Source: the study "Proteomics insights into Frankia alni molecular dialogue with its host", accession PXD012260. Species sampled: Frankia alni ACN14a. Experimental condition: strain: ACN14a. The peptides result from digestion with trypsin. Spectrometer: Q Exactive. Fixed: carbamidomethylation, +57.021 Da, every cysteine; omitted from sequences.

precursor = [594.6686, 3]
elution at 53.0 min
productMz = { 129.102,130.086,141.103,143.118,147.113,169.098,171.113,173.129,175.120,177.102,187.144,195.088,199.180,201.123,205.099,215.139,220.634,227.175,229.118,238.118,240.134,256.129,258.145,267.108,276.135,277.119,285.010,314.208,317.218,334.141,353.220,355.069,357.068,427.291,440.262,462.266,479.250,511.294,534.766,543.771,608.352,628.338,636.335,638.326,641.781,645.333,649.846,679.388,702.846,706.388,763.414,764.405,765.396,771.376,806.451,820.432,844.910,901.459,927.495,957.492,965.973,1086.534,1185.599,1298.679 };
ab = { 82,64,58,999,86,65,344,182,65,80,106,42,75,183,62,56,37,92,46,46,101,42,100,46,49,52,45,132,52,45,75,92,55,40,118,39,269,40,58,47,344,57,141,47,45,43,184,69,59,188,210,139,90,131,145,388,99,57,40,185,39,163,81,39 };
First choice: GISILLVEHGPGFTVSR - confident, 99%
Modified residues: none | Mass error: +0.2 ppm | Bonds covered: 11 of 16 | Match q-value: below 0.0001 | From protein: Acyl-CoA dehydrogenase (FRAAL3416, Q0RK98) | Neutral mass: 1780.984 Da
Peak identities: a2+ at 143.118 | y8+ at 820.432 | b2+ at 171.113 | y9++ at 479.250 | y7+ at 763.414 | y13++ at 706.388 | y9+ at 957.492 | y12++ at 649.846 | int. IS at 201.123 | int. IS-CO at 173.129 | y10+ at 1086.534 | y15++ at 806.451 | int. ISI at 314.208 | b3-H2O+ at 240.134 | b3+ at 258.145 | int. IL at 227.175 | y11+ at 1185.599 | int. GF-CO at 177.102 | int. IL-CO at 199.180 | b4-H2O+ at 353.220 | y1+ at 175.120 | int. GF at 205.099 | y10-H2O++ at 534.766 | y10++ at 543.771 | int. EH at 267.108 | int. VE at 229.118 | int. HG at 195.088 | int. ISIL at 427.291 | y4+ at 462.266 | y12+ at 1298.679